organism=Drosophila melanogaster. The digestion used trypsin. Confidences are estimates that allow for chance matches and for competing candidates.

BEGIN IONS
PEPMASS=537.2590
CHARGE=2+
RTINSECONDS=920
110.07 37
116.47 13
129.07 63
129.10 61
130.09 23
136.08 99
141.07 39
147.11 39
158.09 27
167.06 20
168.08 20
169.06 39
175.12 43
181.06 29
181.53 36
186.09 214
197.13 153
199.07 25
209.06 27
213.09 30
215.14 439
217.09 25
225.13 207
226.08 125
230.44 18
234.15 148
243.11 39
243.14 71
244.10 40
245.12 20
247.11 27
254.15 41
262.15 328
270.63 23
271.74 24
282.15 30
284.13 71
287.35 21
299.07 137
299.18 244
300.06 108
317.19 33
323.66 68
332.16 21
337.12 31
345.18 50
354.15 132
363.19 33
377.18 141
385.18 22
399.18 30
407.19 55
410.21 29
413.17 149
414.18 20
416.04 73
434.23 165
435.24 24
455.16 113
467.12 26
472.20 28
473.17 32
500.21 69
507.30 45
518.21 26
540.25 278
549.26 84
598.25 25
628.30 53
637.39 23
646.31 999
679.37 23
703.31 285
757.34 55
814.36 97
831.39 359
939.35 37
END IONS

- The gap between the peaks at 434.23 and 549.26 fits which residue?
  The two peaks differ by 115.03; this matches aspartate (D), residue mass 115.03.

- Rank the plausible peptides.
  * ELGQPDAESK (confidence 99%)

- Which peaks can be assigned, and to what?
  y1-H2O at 129.10; y1-NH3 at 130.09; y1 at 147.11; int GQ-CO at 158.09; int GQ at 186.09; int ES-H2O at 199.07; int PD at 213.09; a2 at 215.14; int ES at 217.09; b2-H2O at 225.13; y2 at 234.15; b2 at 243.14; b3-H2O at 282.15; int PDA at 284.13; int LGQ at 299.18; y6++ at 323.66; y3-H2O at 345.18; y3 at 363.19; b4-H2O at 410.21; int PDAE at 413.17; y4 at 434.23; int PDAES at 500.21; y5 at 549.26; y6-H2O at 628.30; y6 at 646.31; y7-NH3 at 757.34; y8 at 831.39